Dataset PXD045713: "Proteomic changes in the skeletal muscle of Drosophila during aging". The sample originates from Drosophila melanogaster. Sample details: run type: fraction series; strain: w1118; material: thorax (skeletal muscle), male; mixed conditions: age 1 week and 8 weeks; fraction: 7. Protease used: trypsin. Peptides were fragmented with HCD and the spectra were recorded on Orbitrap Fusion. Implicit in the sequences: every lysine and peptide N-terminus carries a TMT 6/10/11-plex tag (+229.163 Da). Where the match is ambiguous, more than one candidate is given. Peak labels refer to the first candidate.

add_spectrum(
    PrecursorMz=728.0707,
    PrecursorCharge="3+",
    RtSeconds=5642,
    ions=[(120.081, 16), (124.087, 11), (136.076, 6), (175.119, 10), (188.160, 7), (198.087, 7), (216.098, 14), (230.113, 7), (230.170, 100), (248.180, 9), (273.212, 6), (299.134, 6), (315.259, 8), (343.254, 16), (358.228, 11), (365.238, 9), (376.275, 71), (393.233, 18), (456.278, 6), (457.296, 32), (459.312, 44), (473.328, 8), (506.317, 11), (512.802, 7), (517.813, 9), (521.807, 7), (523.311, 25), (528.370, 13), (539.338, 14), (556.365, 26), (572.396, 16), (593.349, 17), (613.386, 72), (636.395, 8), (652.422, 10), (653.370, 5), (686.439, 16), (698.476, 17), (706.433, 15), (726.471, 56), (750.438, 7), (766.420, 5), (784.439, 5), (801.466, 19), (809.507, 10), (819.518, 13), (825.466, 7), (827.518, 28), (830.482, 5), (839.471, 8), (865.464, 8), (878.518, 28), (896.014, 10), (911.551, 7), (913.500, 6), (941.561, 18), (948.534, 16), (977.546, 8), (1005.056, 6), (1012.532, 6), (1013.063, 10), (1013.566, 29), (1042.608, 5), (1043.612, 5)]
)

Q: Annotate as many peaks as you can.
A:
ion	m/z
y1	376.275
y2	523.311
y3	636.395
y4	750.438
y5	865.464
y6	1012.532
b1	343.254
b2	457.296
b3	556.365
b4	613.386
b5	726.471
b6	827.518
b7	941.561
b8	1042.608
y2-CH4SO	459.312
y3-CH4SO	572.396
y4-CH4SO	686.439
y5-CH4SO	801.466
y6-CH4SO	948.534
b3-NH3	539.338
b6-H2O	809.507
a1	315.259
a3	528.370
a5	698.476
internal TN-H2O	198.087
internal TN	216.098
internal TQ	230.113
imm(F)	120.081
cleaved tag	230.170
b8 isotope	1043.612

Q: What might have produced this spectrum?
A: LNVGLTNTQFDNLM[Oxidation]K (prob. 0.99)

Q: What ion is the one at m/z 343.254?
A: m/z 343.254 is b1: the first residue (L), charge 1+.